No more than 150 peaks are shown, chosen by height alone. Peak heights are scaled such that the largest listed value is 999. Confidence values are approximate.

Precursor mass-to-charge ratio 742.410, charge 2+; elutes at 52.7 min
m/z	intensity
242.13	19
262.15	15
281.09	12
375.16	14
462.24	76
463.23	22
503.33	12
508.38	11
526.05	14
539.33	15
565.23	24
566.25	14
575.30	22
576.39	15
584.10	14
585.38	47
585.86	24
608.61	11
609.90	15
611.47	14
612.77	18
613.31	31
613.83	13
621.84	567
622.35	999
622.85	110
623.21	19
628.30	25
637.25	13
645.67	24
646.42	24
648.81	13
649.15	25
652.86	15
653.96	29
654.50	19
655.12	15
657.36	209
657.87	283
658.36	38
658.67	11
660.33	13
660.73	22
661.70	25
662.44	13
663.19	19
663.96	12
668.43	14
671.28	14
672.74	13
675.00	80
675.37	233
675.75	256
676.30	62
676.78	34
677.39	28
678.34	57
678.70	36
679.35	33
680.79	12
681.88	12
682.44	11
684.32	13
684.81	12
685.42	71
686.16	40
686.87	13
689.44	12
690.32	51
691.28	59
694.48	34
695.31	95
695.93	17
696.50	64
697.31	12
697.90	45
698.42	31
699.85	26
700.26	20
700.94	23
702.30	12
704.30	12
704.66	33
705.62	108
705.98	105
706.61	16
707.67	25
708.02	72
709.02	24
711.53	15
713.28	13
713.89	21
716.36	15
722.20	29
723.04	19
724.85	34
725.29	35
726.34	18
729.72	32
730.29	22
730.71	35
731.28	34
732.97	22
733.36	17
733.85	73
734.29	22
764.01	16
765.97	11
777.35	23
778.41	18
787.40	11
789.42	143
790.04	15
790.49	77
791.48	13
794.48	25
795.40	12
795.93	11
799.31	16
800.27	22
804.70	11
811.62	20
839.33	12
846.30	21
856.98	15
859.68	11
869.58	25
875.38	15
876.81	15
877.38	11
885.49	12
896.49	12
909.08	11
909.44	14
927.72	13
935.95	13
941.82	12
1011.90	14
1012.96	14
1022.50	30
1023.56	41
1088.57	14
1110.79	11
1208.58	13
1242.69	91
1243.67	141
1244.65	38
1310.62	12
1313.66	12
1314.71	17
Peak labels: 462.24 [y4+], 463.23 [y4+ M+1], 565.23 [b6-NH3+], 575.30 [y5+], 621.84 [y11++], 657.36 [y12++], 678.34 [b7-NH3+], 690.32 [y6+], 695.31 [b7+], 713.89 [y13++], 777.35 [b8-NH3+], 789.42 [y7+], 794.48 [b8+], 795.40 [b8+ M+1], 1022.50 [b10+], 1242.69 [y11+]
Rank 1: GIAPENIVDLSLSR (99%)
Molecular formula: C64H110N18O22 | Calculated monoisotopic mass: 1482.8042 Da | Intensity explained: 23% | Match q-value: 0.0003 | Species: Mus musculus | Order taken from the database: P4-I7, S11-R14

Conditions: The sample was prepared from Mus musculus. Peptides were produced with trypsin as the protease. Instrument used: Orbitrap Eclipse. Fragmentation used: CID. Expect fragment mass errors of up to 0.5 m/z.